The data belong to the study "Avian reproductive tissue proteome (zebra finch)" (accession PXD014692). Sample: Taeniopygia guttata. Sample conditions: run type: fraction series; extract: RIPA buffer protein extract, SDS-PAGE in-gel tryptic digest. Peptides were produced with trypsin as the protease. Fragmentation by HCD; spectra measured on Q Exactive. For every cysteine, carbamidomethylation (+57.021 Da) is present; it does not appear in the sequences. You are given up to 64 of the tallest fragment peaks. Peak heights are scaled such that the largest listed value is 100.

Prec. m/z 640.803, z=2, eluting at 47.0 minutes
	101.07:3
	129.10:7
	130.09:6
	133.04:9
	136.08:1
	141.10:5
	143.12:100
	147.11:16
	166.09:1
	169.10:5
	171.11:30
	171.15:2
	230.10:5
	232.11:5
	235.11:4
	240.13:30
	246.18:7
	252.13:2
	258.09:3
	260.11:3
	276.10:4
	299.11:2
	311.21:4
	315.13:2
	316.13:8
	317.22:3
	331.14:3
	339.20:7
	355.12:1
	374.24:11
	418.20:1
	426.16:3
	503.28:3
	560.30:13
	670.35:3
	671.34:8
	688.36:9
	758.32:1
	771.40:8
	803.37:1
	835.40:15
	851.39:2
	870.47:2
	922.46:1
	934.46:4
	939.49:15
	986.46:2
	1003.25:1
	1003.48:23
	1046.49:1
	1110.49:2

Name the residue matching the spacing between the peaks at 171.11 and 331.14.
The difference is 160.03, which corresponds to cysteine (C) with carbamidomethylation, residue mass 160.03.

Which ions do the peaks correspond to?
143.12 -> a2 | 171.11 -> b2 | 147.11 -> y1 | 560.30 -> y6 | 374.24 -> y4 | 133.04 -> imm(C(cam)) | 688.36 -> y7 | 671.34 -> y7-NH3 | 246.18 -> y2 | 129.10 -> y1-H2O | 130.09 -> y1-NH3 | 232.11 -> internal-VC-CO | 331.14 -> b3 | 503.28 -> y5 | 260.11 -> internal-VC | 101.07 -> imm(Q) | 670.35 -> y7-H2O | 317.22 -> y3 | 851.39 -> y8 | 1110.49 -> y10 | 315.13 -> internal-QGE

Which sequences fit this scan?
AVCVM(diox)QGEGAVK
Confidence: probable
Next best: none found

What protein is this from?
Superoxide dismutase [Cu-Zn] (SOD1, H0ZTB6), residues 25 to 36 (shared; other genes: 3).

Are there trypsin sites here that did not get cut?
Count: 0.